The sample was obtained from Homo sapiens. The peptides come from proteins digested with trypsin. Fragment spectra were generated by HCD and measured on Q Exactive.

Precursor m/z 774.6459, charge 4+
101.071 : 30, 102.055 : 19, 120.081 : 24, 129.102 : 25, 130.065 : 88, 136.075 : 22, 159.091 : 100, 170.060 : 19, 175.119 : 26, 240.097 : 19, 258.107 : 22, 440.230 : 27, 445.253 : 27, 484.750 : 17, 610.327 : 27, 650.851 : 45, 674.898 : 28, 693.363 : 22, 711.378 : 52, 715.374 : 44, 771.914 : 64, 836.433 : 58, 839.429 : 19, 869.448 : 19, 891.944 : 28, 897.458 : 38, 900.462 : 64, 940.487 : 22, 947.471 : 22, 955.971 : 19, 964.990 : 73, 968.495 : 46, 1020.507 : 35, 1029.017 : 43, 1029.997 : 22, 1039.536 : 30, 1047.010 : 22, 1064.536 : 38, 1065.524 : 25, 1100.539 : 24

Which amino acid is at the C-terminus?
R (arginine).

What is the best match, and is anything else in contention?
RPEQVTWAAQEQELESLREQLEGVNR
Confidence in the match: high, 99%

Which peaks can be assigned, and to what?
175.119 [y1], 445.253 [y4], 650.851 [y11++], 715.374 [y12++], 771.914 [y13++], 836.433 [y14++], 900.462 [y15++], 964.990 [y16++], 1029.017 [y17++], 1064.536 [y18++], 610.327 [b5], 711.378 [b6], 897.458 [b7], 968.495 [b8], 484.750 [b8++], 1039.536 [b9], 1020.507 [y17-NH3++], 693.363 [b6-H2O], 440.230 [b7-H2O++], 240.097 [internal-EQ-H2O], 258.107 [internal-EQ], 101.071 [Imm-Q], 102.055 [Imm-E], 159.091 [Imm-W]

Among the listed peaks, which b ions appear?
b5, b6, b7, b8 and b9.

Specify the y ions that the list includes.
y1, y4, y11, y12, y13, y14, y15, y16, y17 and y18.

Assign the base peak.
The ion at m/z 159.091 is Imm-W, corresponding to the immonium ion of tryptophan.

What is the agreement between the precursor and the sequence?
Compared with the calculated m/z (774.6431), the error amounts to +3.6 ppm.